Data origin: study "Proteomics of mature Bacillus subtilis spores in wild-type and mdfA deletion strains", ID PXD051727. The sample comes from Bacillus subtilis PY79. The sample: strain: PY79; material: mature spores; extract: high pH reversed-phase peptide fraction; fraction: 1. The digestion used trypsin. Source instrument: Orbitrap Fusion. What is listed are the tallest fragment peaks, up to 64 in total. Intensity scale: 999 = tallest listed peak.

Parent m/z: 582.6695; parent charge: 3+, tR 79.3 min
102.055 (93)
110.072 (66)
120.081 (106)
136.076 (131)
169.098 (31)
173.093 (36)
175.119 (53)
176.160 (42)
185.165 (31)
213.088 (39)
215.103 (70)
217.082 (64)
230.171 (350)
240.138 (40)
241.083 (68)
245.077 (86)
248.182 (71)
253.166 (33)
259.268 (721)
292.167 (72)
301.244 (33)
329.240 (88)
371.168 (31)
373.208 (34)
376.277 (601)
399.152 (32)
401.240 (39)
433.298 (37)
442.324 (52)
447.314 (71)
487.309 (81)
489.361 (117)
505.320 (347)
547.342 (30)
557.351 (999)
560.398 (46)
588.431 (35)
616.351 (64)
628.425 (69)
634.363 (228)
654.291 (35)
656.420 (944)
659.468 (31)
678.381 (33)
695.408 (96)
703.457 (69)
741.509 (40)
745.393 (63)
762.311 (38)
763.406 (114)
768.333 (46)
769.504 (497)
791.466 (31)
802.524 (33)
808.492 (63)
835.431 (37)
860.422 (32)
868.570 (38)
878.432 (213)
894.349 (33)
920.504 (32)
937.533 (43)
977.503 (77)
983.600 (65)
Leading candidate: [TMT6plex]-VLDVIVN[Deamidated]EEEK[TMT6plex] [99%]
Modifications: a TMT 6/10/11-plex tag on the N-terminus, deamidation on N7 and a TMT 6/10/11-plex tag on K11; Molecular formula: C72[13C]8H134N14[15N]2O26; Share of listed intensity explained: 67%; Bond coverage: 10 of 10; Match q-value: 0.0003
Fragment assignments:
102.055 (93) (immonium E)
110.072 (66) (unassigned)
120.081 (106) (unassigned)
136.076 (131) (unassigned)
169.098 (31) (unassigned)
173.093 (36) (unassigned)
175.119 (53) (unassigned)
176.160 (42) (unassigned)
185.165 (31) (unassigned)
213.088 (39) (unassigned)
215.103 (70) (int(DV))
217.082 (64) (int(N[Deamidated]E-CO))
230.171 (350) (whole tag)
240.138 (40) (unassigned)
241.083 (68) (unassigned)
245.077 (86) (int(N[Deamidated]E))
248.182 (71) (unassigned)
253.166 (33) (y2++)
259.268 (721) (unassigned)
292.167 (72) (unassigned)
301.244 (33) (a1)
329.240 (88) (b1)
371.168 (31) (unassigned)
373.208 (34) (unassigned)
376.277 (601) (y1)
399.152 (32) (unassigned)
401.240 (39) (unassigned)
433.298 (37) (unassigned)
442.324 (52) (b2)
447.314 (71) (unassigned)
487.309 (81) (y2-H2O)
489.361 (117) (unassigned)
505.320 (347) (y2)
547.342 (30) (unassigned)
557.351 (999) (b3)
560.398 (46) (unassigned)
588.431 (35) (unassigned)
616.351 (64) (y3-H2O)
628.425 (69) (a4)
634.363 (228) (y3)
654.291 (35) (unassigned)
656.420 (944) (b4)
659.468 (31) (unassigned)
678.381 (33) (unassigned)
695.408 (96) (unassigned)
703.457 (69) (unassigned)
741.509 (40) (a5)
745.393 (63) (y4-H2O)
762.311 (38) (unassigned)
763.406 (114) (y4)
768.333 (46) (unassigned)
769.504 (497) (b5)
791.466 (31) (unassigned)
802.524 (33) (unassigned)
808.492 (63) (unassigned)
835.431 (37) (unassigned)
860.422 (32) (y5-H2O)
868.570 (38) (b6)
878.432 (213) (y5)
894.349 (33) (unassigned)
920.504 (32) (unassigned)
937.533 (43) (unassigned)
977.503 (77) (y6)
983.600 (65) (b7)